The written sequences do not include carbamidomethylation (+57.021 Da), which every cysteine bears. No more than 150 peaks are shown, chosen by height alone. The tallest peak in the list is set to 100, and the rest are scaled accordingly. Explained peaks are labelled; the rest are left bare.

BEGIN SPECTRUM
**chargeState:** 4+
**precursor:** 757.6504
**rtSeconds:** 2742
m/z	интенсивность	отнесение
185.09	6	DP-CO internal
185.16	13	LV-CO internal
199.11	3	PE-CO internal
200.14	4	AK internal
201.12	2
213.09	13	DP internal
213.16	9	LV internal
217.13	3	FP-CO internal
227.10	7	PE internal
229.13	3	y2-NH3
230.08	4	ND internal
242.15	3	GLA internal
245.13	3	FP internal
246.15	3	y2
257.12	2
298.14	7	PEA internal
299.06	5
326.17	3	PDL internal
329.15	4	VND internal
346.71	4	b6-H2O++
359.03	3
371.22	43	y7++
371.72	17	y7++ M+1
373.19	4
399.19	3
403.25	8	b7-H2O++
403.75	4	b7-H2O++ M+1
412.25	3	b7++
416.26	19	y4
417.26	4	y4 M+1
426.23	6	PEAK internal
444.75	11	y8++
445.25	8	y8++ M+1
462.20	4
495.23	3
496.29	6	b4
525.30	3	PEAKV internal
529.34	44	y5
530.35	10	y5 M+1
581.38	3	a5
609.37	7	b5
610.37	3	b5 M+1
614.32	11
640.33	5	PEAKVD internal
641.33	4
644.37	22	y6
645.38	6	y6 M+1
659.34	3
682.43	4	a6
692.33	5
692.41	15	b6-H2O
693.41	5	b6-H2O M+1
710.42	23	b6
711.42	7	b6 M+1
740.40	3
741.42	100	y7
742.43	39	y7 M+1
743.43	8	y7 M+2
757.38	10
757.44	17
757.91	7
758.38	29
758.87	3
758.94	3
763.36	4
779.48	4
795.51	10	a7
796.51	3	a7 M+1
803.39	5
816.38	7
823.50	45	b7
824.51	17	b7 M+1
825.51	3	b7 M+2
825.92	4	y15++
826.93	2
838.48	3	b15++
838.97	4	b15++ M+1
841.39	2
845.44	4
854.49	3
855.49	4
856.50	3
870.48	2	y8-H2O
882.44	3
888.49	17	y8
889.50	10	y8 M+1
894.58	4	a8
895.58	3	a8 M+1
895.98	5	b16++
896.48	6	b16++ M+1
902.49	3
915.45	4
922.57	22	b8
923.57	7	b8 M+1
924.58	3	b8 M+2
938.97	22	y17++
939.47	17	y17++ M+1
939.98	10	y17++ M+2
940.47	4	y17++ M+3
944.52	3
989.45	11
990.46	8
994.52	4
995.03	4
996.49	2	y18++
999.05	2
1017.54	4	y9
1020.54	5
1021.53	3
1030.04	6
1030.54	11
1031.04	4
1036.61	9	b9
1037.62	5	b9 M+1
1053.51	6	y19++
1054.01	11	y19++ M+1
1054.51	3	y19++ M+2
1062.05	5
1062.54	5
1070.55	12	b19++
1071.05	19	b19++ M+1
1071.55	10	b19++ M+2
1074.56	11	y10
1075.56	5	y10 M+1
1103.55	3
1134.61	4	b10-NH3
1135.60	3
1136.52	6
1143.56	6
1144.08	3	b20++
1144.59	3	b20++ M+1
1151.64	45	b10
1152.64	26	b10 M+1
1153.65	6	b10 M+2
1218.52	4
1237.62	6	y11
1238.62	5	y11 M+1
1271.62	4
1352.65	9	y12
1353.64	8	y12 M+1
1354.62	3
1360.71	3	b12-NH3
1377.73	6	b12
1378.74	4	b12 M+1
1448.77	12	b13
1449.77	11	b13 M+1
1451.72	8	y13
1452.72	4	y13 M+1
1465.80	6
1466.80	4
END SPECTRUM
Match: RPIELTLVNDPEAKVDYGEFPDLGLAR
Probability correct: 99%
Runners-up: none in contention
Elemental formula: C136H215N35O43
Monoisotopic mass: 3026.5713 Da
Intensity explained: 78%
Bond coverage: 20 of 26

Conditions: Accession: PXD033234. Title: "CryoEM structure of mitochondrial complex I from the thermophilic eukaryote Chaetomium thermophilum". The biological source of the sample is Thermochaetoides thermophila. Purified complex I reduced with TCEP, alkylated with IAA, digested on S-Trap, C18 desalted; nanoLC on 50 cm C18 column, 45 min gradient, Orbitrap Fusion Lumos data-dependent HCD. Sample details: material: purified mitochondrial complex I. The digesting enzyme was trypsin. MS2 spectra: HCD, acquired on Orbitrap Fusion Lumos.